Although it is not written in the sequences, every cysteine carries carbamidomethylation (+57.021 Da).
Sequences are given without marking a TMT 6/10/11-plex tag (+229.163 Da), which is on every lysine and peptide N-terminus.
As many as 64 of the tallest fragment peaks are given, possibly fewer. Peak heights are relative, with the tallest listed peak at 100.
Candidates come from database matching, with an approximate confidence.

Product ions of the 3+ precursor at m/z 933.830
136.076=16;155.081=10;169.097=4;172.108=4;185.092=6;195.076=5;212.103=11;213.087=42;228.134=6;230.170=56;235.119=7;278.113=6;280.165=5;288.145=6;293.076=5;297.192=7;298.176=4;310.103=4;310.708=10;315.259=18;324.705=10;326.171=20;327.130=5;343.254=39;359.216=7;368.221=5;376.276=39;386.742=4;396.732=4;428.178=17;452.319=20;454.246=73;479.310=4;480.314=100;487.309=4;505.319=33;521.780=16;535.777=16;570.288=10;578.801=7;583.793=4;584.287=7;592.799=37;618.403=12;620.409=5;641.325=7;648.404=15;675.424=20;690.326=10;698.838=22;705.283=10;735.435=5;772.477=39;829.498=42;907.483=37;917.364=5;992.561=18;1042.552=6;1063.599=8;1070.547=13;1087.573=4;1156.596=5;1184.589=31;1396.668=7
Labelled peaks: {"imm(Y)": 136.076, "int. GP": 155.081, "int. PA": 169.097, "int. PD-CO": 185.092, "int. NP": 212.103, "int. PD": 213.087, "int. VQ": 228.134, "intact tag": 230.170, "int. HP": 235.119, "int. YN": 278.113, "a1": 315.259, "b4^2": 324.705, "int. PDL": 326.171, "int. NPD": 327.130, "b1": 343.254, "b5-H2O^2": 359.216, "b5^2": 368.221, "y1": 376.276, "y5^2": 386.742, "b6^2": 396.732, "int. PASGD": 428.178, "a2": 452.319, "b7^2": 454.246, "b2": 480.314, "y2-H2O": 487.309, "y2": 505.319, "b8^2": 535.777, "b9-H2O^2": 583.793, "b9-NH3^2": 584.287, "b9^2": 592.799, "y3": 618.403, "a4": 620.409, "b10^2": 641.325, "b4": 648.404, "y4": 675.424, "b11-NH3^2": 690.326, "b11^2": 698.838, "b5": 735.435, "y5": 772.477, "y6": 829.498, "b7": 907.483, "y7": 992.561, "a8": 1042.552, "y8": 1063.599, "b8": 1070.547, "a9": 1156.596, "b9": 1184.589, "b11": 1396.668}
Best match: IHPASGDYNPDLVQAYGPGLEK
Certainty: secure
PTMs: only the fixed ones
Formula: C121[13C]8H197N29[15N]2O38
Monoisotopic mass: 2798.4645 Da
Explained intensity: 89%
Bonds covered: 18 of 21
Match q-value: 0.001
Measured neutral mass: 2798.468 Da
Peptide ends: one end was not made by the enzyme

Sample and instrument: The sample is from Sus scrofa domesticus. Digestion: trypsin. MS2 spectra: HCD, acquired on Orbitrap Fusion Lumos.